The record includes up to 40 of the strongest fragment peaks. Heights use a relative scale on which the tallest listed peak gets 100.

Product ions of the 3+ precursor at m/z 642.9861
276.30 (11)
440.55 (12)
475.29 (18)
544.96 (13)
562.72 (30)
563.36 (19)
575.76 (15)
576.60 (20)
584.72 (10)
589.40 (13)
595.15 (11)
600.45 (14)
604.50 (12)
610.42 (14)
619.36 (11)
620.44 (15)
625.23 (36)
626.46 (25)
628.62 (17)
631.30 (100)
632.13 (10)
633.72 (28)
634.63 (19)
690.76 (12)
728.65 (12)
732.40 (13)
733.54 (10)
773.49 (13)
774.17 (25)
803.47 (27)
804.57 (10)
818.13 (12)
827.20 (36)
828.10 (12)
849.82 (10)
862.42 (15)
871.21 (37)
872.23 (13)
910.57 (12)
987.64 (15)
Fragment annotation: 475.29 = y4; 604.50 = y5 +E; 732.40 = y6 +Q; 562.72 = y10++; 728.65 = y13++ +M[Oxidation]AI; 871.21 = y16++ +GEV; 803.47 = b8; 827.20 = b16++; 589.40 = b12-H2O++; 818.13 = b16-H2O++; 619.36 = b6 or y11++; 804.57 = b8 iso1
Putative peptide: SVGEVM[Oxidation]AIGSTFQESLQK
Confidence: very high, 99%
Formula: C82H135N21O30S
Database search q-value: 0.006
Measured neutral mass: 1925.936 Da

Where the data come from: Digestion of the proteins employed trypsin. Fragment tolerance: 0.5 m/z.